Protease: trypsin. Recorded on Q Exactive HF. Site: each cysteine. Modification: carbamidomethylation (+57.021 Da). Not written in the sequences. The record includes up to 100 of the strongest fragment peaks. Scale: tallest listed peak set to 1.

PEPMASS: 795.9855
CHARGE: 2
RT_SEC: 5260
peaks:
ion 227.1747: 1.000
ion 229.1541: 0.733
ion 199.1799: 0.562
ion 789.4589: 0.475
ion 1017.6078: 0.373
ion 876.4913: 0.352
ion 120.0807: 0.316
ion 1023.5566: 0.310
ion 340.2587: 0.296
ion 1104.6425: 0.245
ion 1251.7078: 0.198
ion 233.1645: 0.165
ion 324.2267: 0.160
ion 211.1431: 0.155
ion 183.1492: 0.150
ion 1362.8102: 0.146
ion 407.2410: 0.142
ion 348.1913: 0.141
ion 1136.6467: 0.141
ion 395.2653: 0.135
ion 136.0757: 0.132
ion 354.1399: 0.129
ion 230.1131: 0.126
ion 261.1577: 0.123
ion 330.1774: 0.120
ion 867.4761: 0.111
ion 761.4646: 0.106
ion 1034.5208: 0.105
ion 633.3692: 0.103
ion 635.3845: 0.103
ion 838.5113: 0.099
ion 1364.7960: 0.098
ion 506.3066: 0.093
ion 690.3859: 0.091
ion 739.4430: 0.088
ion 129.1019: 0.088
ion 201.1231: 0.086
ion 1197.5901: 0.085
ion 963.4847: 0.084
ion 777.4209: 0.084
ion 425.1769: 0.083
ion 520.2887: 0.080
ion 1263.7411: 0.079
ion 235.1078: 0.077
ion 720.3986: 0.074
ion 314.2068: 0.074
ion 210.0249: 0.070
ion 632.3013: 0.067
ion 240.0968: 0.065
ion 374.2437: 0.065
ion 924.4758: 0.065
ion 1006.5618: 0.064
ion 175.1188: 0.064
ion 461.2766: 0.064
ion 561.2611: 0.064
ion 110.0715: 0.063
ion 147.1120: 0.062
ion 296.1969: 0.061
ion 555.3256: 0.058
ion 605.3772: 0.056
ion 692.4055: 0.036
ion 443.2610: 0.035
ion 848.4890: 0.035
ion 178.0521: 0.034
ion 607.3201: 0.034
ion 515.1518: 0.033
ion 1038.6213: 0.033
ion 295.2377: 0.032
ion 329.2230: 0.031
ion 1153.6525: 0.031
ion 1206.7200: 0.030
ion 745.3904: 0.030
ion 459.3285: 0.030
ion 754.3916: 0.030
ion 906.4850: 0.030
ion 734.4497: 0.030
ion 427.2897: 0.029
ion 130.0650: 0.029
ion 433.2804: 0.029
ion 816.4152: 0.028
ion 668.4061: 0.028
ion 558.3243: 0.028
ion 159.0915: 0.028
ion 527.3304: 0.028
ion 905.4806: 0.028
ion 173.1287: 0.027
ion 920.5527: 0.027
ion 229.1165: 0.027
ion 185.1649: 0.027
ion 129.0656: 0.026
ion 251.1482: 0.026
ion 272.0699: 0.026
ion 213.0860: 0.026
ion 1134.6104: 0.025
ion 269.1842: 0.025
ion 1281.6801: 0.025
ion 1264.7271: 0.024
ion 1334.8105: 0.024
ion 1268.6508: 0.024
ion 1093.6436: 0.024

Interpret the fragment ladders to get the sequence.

Since the precursor at m/z 795.9855 has charge 2+, its neutral mass is 1589.956 Da.

The y ions, taken from the C-terminus, build up from water plus a proton (19.018):
y2 229.1541: +210.1363 = a gap that could be L/I + P
y ion 635.3845: +406.2304 = a gap (residues unknown)
y ion 734.4497: +99.0652 = V
y ion 920.5527: +186.1030 = a gap that could be S + V
y ion 1017.6078: +97.0551 = P
y ion 1104.6425: +87.0347 = S
y ion 1251.7078: +147.0653 = F
y ion 1364.7960: +113.0882 = L/I
Interval from the last y ion to the full peptide (MH+): 226.17 = tentatively L/I + L/I

b ladder, starting at 1.007 for a proton, read from the N-terminus:
b2 227.1747: +226.1674 = tentatively L/I + L/I
b3 340.2587: +113.0840 = L/I
b ion 1093.6436: +753.3849 = a gap (residues unknown)
b ion 1206.7200: +113.0764 = L/I
b ion 1263.7411: +57.0211 = G
b ion 1362.8102: +99.0691 = V
Difference between MH+ less water and the last b ion: 210.14 = a gap that could be L/I + P

Between the cleavages of b 1093.6436 and y 635.3845, by the precursor mass: 137.06 = H

These singly charged ions give only part of the sequence: {226.1674}LFSP{186.1030}VHLGV{210.1363}. Mass does not tell L from I, so L stands for either.

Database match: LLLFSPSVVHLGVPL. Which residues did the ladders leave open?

Gap 226.1674 -> LL (226.168)
Gap 186.1030 -> SV (186.100)
Gap 210.1363 -> PL (210.137)
Total: 1589.955 Da calculated, 1589.956 Da from the precursor.

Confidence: 99%
Ions assigned:
229.1541  y2
635.3845  y6
734.4497  y7
920.5527  y9
1017.6078  y10
1104.6425  y11
1251.7078  y12
1364.7960  y13
739.4430  y14++
227.1747  b2
340.2587  b3
1093.6436  b10
1206.7200  b11
1263.7411  b12
1362.8102  b13
211.1431  y2-H2O
199.1799  a2
1334.8105  a13
233.1645  internal LF-CO
235.1078  internal FS
251.1482  internal HL
261.1577  internal LF
330.1774  internal LFS-H2O
348.1913  internal LFS
374.2437  internal LLF
407.2410  internal VHLG
461.2766  internal LLFS
520.2887  internal PSVVH
633.3692  internal PSVVHL
110.0715  Imm-H
120.0807  Imm-F